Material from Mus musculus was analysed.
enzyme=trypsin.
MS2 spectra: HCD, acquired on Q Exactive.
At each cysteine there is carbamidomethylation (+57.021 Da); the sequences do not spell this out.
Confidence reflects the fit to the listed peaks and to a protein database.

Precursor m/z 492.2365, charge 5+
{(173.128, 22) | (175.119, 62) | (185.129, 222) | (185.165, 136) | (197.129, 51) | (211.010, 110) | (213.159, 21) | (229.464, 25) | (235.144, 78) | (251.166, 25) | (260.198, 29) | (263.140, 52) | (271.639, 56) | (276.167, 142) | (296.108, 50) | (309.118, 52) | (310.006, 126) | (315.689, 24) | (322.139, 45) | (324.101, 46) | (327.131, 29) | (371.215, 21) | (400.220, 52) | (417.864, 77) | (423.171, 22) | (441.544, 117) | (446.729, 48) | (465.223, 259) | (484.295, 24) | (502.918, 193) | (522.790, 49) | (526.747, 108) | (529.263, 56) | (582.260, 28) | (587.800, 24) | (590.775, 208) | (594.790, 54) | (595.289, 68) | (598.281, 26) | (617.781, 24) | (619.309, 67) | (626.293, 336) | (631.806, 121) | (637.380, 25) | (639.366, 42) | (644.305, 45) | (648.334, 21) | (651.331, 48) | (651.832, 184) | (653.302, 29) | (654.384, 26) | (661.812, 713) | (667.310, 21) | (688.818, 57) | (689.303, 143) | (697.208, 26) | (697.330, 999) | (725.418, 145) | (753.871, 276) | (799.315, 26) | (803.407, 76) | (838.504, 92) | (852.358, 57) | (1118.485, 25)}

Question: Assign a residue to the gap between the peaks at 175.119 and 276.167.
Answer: Between the peaks lies a gap of 101.048, matching threonine (T), for which the residue mass is 101.048.

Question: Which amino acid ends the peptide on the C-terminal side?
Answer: R, arginine.

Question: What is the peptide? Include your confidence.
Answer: AIESQCYVIAAAQCGRHHETR 99%

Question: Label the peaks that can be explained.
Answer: {"y(1)": 175.119, "b(2)": 185.129, "int. VI-CO": 185.165, "int. VI": 213.159, "int. YV-CO": 235.144, "int. YV": 263.140, "y(4)^2+": 271.639, "y(2)": 276.167, "int. CY-CO": 296.108, "int. CY": 324.101, "y(10)^3+": 417.864, "int. CYV": 423.171, "y(11)^3+": 441.544, "y(7)^2+": 446.729, "y(12)^3+": 465.223, "y(13)^3+": 502.918, "y(8)^2+": 526.747, "b(5)": 529.263, "y(9)-NH3^2+": 582.260, "y(9)^2+": 590.775, "y(10)-NH3^2+": 617.781, "y(10)^2+": 626.293, "y(11)-NH3^2+": 653.302, "y(11)^2+": 661.812, "y(12)-NH3^2+": 688.818, "y(12)^2+": 697.330, "y(13)^2+": 753.871, "y(14)^2+": 803.407, "b(7)": 852.358}

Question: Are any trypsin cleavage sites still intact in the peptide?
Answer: 1 missed: after R16.